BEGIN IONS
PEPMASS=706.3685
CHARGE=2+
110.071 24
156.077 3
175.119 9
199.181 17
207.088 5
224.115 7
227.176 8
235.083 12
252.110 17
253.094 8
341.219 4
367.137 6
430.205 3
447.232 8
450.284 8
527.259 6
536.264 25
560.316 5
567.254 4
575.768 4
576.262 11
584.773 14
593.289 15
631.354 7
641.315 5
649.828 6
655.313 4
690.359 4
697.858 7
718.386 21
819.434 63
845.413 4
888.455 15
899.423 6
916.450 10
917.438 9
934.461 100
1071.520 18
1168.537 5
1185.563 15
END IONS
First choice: IINHN[Deamidated]TSAINASR
Confidence: confident, 99%
Close rivals: none
Elemental formula: C58H98N20O21 | Precursor error: +0.6 ppm | Neutral mass: 1410.722 Da | Residues the ladder does not order: N10-S12
Fragment annotation: imm(H) = 110.071 | y1 = 175.119 | a2 = 199.181 | internal-NH-CO = 224.115 | b2 = 227.176 | internal-NH = 252.110 | internal-HN[Deamidated] = 253.094 | b3 = 341.219 | internal-NHN[Deamidated] = 367.137 | y4-NH3 = 430.205 | y4 = 447.232 | y10-H2O^2+ = 527.259 | y10^2+ = 536.264 | y5 = 560.316 | y11-NH3^2+ = 584.773 | y6 = 631.354 | y12-NH3^2+ = 641.315 | y12^2+ = 649.828 | precursor-NH3^2+ = 697.858 | y7 = 718.386 | y8 = 819.434 | y9-H2O = 916.450 | y9-NH3 = 917.438 | y9 = 934.461 | y10 = 1071.520 | y11-NH3 = 1168.537 | y11 = 1185.563

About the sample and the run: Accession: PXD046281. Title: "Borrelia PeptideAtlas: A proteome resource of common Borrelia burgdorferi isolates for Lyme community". Sample source (organism): Borreliella burgdorferi. Sample conditions: run type: fraction series; strain: B31-5A4; extract: total proteome, high pH reversed-phase fractionation; fraction: fraction 1.